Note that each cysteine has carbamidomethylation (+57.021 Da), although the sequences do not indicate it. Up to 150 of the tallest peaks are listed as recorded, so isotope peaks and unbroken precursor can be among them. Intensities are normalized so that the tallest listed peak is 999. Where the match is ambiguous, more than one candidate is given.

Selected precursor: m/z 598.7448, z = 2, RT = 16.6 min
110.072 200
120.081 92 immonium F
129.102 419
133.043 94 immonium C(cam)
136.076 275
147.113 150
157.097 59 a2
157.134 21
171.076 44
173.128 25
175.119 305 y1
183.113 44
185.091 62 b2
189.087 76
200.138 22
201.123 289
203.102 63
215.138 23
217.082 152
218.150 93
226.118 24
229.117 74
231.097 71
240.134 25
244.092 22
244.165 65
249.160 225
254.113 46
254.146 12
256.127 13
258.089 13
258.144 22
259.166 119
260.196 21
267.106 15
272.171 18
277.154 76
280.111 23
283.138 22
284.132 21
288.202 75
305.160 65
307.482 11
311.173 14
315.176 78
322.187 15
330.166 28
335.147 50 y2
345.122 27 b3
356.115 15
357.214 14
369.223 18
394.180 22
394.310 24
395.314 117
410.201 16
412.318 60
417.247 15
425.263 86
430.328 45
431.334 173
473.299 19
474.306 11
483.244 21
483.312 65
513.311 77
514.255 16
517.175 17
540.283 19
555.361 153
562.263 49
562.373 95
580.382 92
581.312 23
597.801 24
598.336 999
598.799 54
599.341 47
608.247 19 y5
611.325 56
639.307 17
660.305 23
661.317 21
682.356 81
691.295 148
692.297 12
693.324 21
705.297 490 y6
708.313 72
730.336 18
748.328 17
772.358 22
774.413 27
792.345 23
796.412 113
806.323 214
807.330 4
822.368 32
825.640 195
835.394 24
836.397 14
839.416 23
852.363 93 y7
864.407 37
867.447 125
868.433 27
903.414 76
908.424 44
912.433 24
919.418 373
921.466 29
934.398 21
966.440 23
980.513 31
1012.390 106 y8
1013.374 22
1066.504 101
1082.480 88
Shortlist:
* SPCFPGSECR [0.99]
Matched intensity: 15%
Bonds covered: 6 of 9
Protein match: Cartilage oligomeric matrix protein isoform X1 (LOC413782, A0A7M7R6Q1)
Location: 411-420
Order not shown by the fragments: S1-P2, G6-E8

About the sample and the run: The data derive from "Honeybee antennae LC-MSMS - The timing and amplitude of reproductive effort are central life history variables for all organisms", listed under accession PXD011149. This sample is of Apis mellifera origin. The peptides result from digestion with trypsin. Measured on Q Exactive.